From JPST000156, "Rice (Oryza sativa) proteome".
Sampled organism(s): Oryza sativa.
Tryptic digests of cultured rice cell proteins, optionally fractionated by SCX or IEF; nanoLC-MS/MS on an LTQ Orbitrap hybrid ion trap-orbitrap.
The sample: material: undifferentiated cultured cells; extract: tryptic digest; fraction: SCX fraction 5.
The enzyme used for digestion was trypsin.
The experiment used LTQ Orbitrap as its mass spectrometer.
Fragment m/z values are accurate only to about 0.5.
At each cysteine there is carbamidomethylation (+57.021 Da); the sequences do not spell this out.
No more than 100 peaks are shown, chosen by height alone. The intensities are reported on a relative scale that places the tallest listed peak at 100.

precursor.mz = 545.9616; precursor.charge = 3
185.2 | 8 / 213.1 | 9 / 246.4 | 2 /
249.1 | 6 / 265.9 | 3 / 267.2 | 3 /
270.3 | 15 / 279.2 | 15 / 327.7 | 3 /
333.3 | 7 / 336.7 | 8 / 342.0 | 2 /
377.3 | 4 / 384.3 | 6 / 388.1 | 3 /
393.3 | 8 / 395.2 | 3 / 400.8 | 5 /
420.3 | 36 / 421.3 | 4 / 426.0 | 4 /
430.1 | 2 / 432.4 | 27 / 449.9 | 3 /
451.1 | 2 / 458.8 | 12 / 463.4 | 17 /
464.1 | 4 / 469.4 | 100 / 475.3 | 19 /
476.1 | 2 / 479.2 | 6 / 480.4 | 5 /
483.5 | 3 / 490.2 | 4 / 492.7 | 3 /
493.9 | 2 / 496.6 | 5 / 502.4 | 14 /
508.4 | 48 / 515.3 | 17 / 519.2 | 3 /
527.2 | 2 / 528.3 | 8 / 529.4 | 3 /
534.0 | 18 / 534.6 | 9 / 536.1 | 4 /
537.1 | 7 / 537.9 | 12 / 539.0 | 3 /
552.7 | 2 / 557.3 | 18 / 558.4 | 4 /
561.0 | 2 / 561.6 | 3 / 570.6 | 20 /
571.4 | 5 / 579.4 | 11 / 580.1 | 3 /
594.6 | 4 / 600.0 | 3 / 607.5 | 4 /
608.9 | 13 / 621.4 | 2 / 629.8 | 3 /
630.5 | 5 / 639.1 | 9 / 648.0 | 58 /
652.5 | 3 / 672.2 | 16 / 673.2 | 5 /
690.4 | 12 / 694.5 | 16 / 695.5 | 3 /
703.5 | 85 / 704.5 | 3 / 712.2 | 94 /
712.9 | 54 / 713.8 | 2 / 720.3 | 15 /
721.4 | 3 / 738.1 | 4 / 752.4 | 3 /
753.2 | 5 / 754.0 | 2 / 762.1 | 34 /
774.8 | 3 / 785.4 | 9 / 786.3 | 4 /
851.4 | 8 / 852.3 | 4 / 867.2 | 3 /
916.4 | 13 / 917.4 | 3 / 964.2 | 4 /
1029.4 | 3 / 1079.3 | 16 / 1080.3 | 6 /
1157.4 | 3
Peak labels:
333.3  y3 +TGR
420.3  y4 +S
557.3  y5 +H
279.2  y5 2+
672.2  y6 +D
785.4  y7 +L
393.3  y7 2+
916.4  y8 +M
458.8  y8 2+
1029.4  y9 +I
515.3  y9 2+
1157.4  y10 +Q
579.4  y10 2+
648.0  y11 2+ +H
432.4  y11 3+
712.2  y12 2+ +E
475.3  y12 3+
762.1  y13 2+ +V
508.4  y13 3+
213.1  b2 +IV
342.0  b3 +E
479.2  b4 +H
720.3  b6 +QI
851.4  b7 +M
1079.3  b9 +LD
608.9  b10 2+ +H
185.2  a2
421.3  y4 iso1
558.4  y5 iso1
673.2  y6 iso1
721.4  b6 iso1
786.3  y7 iso1
852.3  b7 iso1
917.4  y8 iso1
1080.3  b9 iso1
Putative IDs:
#1 IVEHQIMLDHSTGR: 0.99
Molecular formula: C69H114N22O22S | Backbone bonds with an ion: 11 of 13 | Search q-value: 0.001 | Observed mass: 1634.863 Da | Order not fixed by the main ion series: T12-R14